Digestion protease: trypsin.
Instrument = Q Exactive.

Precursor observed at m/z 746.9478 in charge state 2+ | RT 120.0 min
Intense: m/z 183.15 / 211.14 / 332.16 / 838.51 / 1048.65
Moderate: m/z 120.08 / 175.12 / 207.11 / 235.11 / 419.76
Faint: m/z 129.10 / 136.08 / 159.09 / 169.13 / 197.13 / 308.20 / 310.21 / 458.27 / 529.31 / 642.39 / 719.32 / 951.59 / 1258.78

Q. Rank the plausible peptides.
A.
1. SFPLPLPVIAPSVR, 99%

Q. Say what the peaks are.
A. 175.12 [y(1)] | 458.27 [y(4)] | 529.31 [y(5)] | 642.39 [y(6)] | 838.51 [y(8)] | 419.76 [y(8)(2+)] | 951.59 [y(9)] | 1048.65 [y(10)] | 1258.78 [y(12)] | 235.11 [b(2)] | 332.16 [b(3)] | 207.11 [a(2)] | 169.13 [int(PV-28)] | 183.15 [int(PL-28)] | 197.13 [int(PV)] | 211.14 [int(PL)] | 308.20 [int(PLP)] | 310.21 [int(LPV)] | 120.08 [immonium F]